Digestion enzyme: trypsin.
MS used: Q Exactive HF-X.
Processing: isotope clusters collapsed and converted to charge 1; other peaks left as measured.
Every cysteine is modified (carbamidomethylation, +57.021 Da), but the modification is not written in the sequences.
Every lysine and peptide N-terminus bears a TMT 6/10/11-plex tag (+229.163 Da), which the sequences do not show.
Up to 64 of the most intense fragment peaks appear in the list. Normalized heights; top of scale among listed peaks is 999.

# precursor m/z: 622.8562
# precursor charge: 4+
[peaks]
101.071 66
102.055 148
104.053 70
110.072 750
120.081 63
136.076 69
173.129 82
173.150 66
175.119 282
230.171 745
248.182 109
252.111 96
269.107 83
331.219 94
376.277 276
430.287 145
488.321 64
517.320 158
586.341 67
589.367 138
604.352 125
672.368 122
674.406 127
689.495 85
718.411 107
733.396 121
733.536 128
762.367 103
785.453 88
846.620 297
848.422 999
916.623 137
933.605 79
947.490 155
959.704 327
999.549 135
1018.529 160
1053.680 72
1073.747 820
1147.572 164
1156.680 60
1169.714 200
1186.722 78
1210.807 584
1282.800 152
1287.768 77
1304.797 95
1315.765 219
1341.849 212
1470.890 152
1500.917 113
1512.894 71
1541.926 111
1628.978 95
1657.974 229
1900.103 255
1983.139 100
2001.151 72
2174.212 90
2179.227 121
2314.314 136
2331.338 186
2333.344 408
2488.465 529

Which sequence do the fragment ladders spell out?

At charge 4+, a precursor m/z of 622.8562 gives a neutral mass of 2487.396 Da.

Here is the y series, read from the C-terminus and starting from water plus a proton (19.018):
y1 376.277: +357.259 = K(+229.16)
y2 733.536: +357.259 = K(+229.16)
y3 846.620: +113.084 = L/I
y4 959.704: +113.084 = L/I
y5 1073.747: +114.043 = N
y6 1210.807: +137.060 = H
y7 1341.849: +131.042 = M
y8 1470.890: +129.041 = E
y9 1541.926: +71.036 = A
The gap from the last y ion to the whole peptide (MH+) is 946.48, which corresponds to a stretch that the mass alone does not identify

Start at 1.007 (a proton) and follow the b series from the N-terminus:
b1 331.219: +330.212 = T with the terminal +229.16
b2 430.287: +99.068 = V
b3 517.320: +87.033 = S
b4 604.352: +87.032 = S
b5 733.396: +129.044 = E
b6 848.422: +115.026 = D
b7 947.490: +99.068 = V
b8 1018.529: +71.039 = A
b9 1147.572: +129.043 = E

TVSSEDVAEMHNILKK is the matched peptide, and its calculated mass is 2487.398 Da. Caveat: nothing in these steps tells L from I.

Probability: 99%
Labelled peaks:
102.06 → imm E
104.05 → imm M
110.07 → imm H
230.17 → tag ion
252.11 → internal-HN
269.11 → internal-MH
331.22 → b1
376.28 → y1
430.29 → b2
517.32 → b3
586.34 → b4-H2O
604.35 → b4
733.40 → b5
733.54 → y2
846.62 → y3
848.42 → b6
947.49 → b7
959.70 → y4
1018.53 → b8
1073.75 → y5
1147.57 → b9
1210.81 → y6
1341.85 → y7
1470.89 → y8
1541.93 → y9